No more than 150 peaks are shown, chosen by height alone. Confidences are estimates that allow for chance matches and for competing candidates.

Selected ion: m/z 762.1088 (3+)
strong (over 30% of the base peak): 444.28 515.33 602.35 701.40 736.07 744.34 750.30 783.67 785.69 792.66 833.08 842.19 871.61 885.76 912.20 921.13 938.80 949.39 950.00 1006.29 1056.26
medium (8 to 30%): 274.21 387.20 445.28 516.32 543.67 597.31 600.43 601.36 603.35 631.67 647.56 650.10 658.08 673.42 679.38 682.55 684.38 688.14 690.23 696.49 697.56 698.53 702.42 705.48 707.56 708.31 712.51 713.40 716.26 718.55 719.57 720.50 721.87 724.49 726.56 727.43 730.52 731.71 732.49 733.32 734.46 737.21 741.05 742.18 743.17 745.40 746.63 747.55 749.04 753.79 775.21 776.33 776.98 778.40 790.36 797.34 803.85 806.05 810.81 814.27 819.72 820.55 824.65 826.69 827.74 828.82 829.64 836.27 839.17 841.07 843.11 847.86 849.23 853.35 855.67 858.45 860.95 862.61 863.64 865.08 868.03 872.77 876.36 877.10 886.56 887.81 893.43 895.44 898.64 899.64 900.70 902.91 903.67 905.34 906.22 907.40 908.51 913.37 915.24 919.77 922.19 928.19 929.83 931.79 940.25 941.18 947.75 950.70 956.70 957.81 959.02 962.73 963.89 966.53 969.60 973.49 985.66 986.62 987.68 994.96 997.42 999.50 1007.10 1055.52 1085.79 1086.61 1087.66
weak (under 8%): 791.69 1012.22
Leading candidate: ITSDKTVIDLIVDGLVSAGIVR
Confidence: 0.99
Other contenders: nothing close
Mods: none | Elemental formula: C101H178N26O33 | Theoretical neutral mass: 2283.3050 Da | Precursor error: -0.2 ppm | Share of listed intensity explained: 39% | Observed mass: 2283.305 Da
Labelled peaks: 274.21 y2, 387.20 y3, 444.28 y4, 445.28 y4 iso1, 515.33 y5, 516.32 y5 iso1, 602.35 y6, 603.35 y6 iso1, 650.10 b12 2+, 701.40 y7, 702.42 y7 iso1, 707.56 b13 2+, 736.07 b14 2+, 792.66 b15 2+, 833.08 b16-H2O 2+, 842.19 b16 2+, 858.45 b8, 871.61 y9, 872.77 y9 iso1, 885.76 b17 2+, 912.20 b18-H2O 2+, 921.13 b18 2+, 949.39 b19 2+, 973.49 b9, 986.62 y10, 987.68 y10 iso1, 1006.29 b20 2+

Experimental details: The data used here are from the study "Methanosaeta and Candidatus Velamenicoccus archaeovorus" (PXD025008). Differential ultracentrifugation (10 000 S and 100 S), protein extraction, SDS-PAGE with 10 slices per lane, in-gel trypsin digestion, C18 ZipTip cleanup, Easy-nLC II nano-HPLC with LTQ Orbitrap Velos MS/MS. The peptides come from proteins digested with trypsin. Instrument: LTQ Orbitrap Velos (fragmentation by CID). Expect fragment mass errors of up to 0.5 m/z.